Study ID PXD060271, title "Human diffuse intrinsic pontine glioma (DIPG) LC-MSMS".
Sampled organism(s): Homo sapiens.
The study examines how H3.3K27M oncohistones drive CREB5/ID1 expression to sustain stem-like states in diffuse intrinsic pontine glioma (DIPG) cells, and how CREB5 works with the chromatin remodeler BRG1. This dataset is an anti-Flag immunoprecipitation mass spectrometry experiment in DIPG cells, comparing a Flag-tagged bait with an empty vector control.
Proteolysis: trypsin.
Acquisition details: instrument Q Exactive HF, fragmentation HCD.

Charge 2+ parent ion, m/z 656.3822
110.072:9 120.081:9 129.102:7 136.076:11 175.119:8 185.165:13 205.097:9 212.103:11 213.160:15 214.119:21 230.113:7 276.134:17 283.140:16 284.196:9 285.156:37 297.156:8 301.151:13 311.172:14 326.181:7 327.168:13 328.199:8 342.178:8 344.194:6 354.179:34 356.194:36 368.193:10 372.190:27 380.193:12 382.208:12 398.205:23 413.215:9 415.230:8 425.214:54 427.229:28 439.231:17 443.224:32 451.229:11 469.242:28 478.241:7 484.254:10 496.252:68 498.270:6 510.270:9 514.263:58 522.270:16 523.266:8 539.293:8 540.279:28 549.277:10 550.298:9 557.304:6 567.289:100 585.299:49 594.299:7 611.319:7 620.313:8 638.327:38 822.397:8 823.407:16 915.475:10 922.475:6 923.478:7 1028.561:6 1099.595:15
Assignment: IVALNAH[+57.0215]TFLR
Probability correct: 0.35
Not ruled out: another sequence or form [0.65]
Observed mass: 1310.750 Da
Assignments:
110.072	immonium H
120.081	immonium F
175.119	y1
185.165	a2
213.160	b2
284.196	b3
550.298	y9(2+)
915.475	y7
1028.561	y8
1099.595	y9